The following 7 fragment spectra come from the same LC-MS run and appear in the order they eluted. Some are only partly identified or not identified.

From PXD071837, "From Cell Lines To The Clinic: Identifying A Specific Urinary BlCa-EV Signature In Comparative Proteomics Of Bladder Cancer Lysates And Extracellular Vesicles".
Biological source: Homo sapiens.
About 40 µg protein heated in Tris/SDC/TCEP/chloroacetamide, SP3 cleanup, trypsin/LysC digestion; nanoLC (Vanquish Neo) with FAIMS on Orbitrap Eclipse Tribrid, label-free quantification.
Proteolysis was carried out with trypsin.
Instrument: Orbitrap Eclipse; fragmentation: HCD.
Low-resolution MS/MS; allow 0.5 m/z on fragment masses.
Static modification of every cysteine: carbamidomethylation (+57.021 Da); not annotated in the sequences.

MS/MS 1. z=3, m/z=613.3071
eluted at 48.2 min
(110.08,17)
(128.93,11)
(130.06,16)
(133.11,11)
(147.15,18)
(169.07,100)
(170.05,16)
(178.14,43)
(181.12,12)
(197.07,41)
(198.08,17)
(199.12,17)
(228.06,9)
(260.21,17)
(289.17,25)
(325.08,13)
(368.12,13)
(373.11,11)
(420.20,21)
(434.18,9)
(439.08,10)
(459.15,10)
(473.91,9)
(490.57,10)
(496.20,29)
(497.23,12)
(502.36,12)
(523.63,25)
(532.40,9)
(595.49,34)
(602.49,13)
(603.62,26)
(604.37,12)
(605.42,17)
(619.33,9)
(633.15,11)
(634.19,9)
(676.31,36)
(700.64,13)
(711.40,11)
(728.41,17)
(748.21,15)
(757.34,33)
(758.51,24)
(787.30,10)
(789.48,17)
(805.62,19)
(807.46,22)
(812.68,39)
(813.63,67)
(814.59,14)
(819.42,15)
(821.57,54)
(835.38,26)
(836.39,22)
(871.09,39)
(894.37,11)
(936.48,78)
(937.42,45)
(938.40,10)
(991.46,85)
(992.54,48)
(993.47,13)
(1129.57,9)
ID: PVQSINAHPSNCICIK - 90%
Theoretical neutral mass: 1836.8975 Da | Explained intensity: 40% | Bond coverage: 9 of 15 | Observed mass: 1836.899 Da
Fragment annotation:
- 169.07: a2
- 991.46: y8
- 821.57: y14++
- 992.54: y8 13C
- 197.07: b2
- 871.09: y15++
- 676.31: y5-NH3
- 757.34: y13++
- 496.20: y8++
- 807.46: y6
- 420.20: y3
- 147.15: y1
- 110.08: H immonium
- 260.21: y2
- 130.06: y1-NH3
- 325.08: b3
- 894.37: y7

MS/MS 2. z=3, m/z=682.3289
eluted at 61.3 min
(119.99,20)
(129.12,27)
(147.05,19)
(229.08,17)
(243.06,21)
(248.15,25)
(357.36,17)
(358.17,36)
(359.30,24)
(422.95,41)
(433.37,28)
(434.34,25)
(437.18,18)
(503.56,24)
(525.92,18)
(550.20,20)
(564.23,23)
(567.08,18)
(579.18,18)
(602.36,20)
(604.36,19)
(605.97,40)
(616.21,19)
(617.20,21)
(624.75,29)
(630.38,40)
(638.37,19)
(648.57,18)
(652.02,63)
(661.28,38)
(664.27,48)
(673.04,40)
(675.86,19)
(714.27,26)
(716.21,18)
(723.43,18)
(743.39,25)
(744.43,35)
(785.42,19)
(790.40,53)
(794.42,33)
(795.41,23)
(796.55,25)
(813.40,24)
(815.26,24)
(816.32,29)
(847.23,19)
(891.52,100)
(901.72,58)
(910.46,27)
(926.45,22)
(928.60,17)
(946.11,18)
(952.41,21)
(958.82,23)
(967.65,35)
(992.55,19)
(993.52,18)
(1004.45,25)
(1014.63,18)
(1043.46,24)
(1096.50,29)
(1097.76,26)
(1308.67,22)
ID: ELFLSCYWCLGCPVLK - 90%
Theoretical neutral mass: 2043.9620 Da | Explained intensity: 19% | Bond coverage: 9 of 15 | From protein: TBC1 domain family member 8B (TBC1D8B, Q0IIM8) | Observed mass: 2043.965 Da
Fragment annotation:
- 901.72: y14++
- 630.38: b9++
- 673.04: y6
- 129.12: y1-H2O
- 958.82: y15++
- 243.06: b2
- 550.20: b8++
- 119.99: F immonium
- 147.05: y1
- 616.21: y5
- 648.57: y10++
- 567.08: y9++

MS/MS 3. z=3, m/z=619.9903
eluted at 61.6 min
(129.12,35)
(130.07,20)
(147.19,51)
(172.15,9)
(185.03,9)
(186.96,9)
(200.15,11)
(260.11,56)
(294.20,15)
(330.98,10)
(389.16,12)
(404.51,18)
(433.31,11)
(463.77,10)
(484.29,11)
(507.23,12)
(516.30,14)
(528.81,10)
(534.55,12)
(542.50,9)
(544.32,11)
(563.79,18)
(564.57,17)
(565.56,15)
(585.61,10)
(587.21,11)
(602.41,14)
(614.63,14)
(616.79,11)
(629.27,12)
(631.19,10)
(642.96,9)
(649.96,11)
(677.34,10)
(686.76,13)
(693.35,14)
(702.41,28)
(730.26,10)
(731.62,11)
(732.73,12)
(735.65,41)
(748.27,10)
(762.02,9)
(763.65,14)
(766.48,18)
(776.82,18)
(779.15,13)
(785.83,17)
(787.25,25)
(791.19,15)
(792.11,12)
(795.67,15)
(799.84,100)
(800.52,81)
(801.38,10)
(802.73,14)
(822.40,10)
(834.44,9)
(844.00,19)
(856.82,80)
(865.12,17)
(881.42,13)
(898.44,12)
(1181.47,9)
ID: EEVDVRREDLVEEIK - 98%
Theoretical neutral mass: 1856.9480 Da | Explained intensity: 43% | Bond coverage: 8 of 14 | From protein: Histidine--tRNA ligase, cytoplasmic (HARS1, P12081) | Observed mass: 1856.949 Da
Fragment annotation:
- 799.84: b13++
- 800.52: y13++
- 856.82: b14++
- 260.11: y2
- 147.19: y1
- 735.65: b12++
- 129.12: y1-H2O
- 865.12: y14++
- 693.35: y11++
- 389.16: y3
- 507.23: b8++
- 730.26: y6

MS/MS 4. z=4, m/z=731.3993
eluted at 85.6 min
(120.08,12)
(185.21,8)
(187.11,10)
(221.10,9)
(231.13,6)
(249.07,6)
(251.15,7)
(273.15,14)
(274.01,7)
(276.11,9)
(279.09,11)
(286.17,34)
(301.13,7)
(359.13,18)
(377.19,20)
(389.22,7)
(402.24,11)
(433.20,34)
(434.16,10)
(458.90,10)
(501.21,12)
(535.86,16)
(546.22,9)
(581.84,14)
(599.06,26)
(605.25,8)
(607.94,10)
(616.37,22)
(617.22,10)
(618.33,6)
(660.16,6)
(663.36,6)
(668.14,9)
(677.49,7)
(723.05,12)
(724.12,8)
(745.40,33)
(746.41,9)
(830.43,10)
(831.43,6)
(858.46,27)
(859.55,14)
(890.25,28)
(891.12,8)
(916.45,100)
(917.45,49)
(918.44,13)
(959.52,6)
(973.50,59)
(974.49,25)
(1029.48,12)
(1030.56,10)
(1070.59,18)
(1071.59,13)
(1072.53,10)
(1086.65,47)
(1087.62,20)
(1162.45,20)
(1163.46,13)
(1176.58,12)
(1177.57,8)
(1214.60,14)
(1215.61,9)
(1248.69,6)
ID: TSALENYINRTVAVITSDGRMIVGTLK - 65%
Observed mass: 2921.568 Da
Fragment annotation:
- 745.40: y14++
- 616.37: b6
- 1162.45: b10
- 581.84: b10++ or y17-H2O+++
- 1163.46: b10 13C
- 1176.58: y11
- 617.22: b6 13C
- 830.43: y16++
- 1177.57: y11 13C
- 959.52: y18++

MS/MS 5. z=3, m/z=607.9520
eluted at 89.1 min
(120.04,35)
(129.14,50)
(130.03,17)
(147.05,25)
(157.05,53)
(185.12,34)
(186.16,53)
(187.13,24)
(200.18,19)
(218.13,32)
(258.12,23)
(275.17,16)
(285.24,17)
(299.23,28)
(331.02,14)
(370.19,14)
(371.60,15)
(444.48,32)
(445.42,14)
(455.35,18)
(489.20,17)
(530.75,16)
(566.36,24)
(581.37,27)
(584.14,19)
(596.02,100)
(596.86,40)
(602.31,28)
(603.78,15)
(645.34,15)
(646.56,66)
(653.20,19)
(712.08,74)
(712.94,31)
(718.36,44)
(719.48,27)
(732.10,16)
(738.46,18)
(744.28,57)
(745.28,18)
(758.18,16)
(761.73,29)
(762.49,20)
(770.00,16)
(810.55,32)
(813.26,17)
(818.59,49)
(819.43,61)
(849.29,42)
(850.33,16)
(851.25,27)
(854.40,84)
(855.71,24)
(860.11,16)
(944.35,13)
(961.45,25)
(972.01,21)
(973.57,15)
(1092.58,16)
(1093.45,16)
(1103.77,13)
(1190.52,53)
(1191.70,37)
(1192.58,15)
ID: AGAFDAVPCYHWSVGGK - 90%; alternatively EKLFNENEGMPSNQGK - 5%
Theoretical neutral mass: 1820.8304 Da | Explained intensity: 25% | Bond coverage: 7 of 16 | Observed mass: 1820.834 Da
Fragment annotation (first sequence):
- 596.02: y10++
- 1190.52: y10
- 186.16: y2-H2O
- 129.14: b2 or y1-H2O
- 1191.70: y10 13C
- 120.04: F immonium
- 602.31: precursor-H2O+++
- 147.05: y1
- 200.18: b3
- 738.46: y13++
- 1093.45: y9
- 732.10: b13++
- 645.34: y11++

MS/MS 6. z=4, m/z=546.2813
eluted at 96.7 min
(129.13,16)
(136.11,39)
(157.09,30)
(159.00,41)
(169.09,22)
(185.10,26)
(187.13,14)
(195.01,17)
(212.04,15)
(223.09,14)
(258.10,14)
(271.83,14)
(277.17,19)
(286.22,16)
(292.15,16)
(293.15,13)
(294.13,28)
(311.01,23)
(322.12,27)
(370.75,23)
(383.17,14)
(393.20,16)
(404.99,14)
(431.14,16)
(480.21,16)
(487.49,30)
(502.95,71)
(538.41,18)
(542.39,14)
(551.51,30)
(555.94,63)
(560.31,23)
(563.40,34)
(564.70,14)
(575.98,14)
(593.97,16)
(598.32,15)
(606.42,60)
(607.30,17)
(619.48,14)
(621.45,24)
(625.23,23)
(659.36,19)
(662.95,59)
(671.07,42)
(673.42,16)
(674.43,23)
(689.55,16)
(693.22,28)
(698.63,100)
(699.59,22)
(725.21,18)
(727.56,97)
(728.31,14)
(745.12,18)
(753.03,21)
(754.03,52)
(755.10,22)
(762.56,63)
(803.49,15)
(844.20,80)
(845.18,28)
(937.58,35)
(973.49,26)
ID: CALESPPTSQGPPPTVPPPPR - 40%
Observed mass: 2181.096 Da
Fragment annotation:
- 555.94: b11-H2O++ or y11++
- 563.40: y5
- 157.09: y1-H2O
- 564.70: b11++

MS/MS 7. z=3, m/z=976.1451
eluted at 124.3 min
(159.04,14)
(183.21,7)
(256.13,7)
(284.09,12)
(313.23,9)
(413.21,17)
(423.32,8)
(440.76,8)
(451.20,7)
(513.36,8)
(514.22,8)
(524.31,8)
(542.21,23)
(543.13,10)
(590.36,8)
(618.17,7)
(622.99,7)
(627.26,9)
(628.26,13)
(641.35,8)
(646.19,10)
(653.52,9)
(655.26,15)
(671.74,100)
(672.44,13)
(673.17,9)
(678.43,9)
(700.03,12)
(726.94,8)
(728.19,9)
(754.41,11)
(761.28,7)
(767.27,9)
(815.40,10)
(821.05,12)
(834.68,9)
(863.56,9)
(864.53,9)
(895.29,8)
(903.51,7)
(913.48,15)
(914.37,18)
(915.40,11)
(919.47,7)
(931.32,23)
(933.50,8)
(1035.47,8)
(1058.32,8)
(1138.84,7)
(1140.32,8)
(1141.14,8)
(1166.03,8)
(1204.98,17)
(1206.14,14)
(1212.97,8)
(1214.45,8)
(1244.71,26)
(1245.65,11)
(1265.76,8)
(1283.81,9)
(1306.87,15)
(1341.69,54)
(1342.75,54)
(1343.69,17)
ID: NESWEWVPWEELPPLDQLFWGLR - 90%
Theoretical neutral mass: 2925.4126 Da | Explained intensity: 42% | Bond coverage: 8 of 22 | From protein: Nucleotide triphosphate diphosphatase NUDT15 (NUDT15, Q9NV35) | Observed mass: 2925.413 Da
Fragment annotation:
- 671.74: y11++
- 1341.69: y11
- 1244.71: y10
- 931.32: b7
- 914.37: b7-NH3
- 159.04: W immonium
- 672.44: b10++
- 628.26: b5-H2O
- 915.40: b7-NH3 13C
- 1245.65: y10 13C
- 646.19: b5
- 678.43: y5
- 1214.45: b9
- 1141.14: y18++
- 514.22: y4-NH3
- 513.36: y4-H2O
- 618.17: a5
- 622.99: y10++
- 919.47: y7